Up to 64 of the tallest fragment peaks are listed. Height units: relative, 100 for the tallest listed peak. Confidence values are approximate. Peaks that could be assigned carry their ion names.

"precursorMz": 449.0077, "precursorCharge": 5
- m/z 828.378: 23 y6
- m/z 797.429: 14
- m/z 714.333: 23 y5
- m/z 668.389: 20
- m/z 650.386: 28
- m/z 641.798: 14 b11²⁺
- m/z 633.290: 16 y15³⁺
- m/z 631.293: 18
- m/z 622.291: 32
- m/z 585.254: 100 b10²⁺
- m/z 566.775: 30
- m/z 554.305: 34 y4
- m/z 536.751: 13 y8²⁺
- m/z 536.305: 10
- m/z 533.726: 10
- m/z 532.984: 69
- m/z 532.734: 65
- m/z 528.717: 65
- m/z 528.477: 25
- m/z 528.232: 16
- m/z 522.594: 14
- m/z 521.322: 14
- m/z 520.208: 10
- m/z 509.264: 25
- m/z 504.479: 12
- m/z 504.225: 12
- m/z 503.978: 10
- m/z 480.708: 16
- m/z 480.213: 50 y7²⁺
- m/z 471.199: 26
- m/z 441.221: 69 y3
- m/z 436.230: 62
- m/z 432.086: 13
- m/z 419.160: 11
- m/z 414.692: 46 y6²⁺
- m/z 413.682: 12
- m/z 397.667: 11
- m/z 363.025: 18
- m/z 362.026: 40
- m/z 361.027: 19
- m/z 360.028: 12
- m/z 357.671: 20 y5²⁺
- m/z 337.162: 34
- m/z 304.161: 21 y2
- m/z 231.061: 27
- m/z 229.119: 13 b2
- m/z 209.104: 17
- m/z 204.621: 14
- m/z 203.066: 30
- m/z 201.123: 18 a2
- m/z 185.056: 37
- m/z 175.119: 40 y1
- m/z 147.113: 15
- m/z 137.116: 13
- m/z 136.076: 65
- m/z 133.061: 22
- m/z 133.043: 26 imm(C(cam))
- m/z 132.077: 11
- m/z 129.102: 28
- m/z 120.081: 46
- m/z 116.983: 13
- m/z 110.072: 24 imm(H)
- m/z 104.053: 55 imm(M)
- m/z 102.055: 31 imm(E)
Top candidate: IDDGHRLC[Carbamidomethyl]SDLMNC[Carbamidomethyl]LHER
Posterior probability: 99%
PTMs: carbamidomethylation on C8 and carbamidomethylation on C14
Theoretical neutral mass: 2239.9885 Da
Error: +6.1 ppm
Share of listed intensity explained: 36%
Bond coverage: 10 of 17
Source protein: Protein kinase C and casein kinase substrate in neurons protein 2 (PACSIN2, Q9UNF0)
Measured neutral mass: 2240.002 Da

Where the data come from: Sample species: Homo sapiens. The digestion used trypsin. Fragment ions were generated by HCD.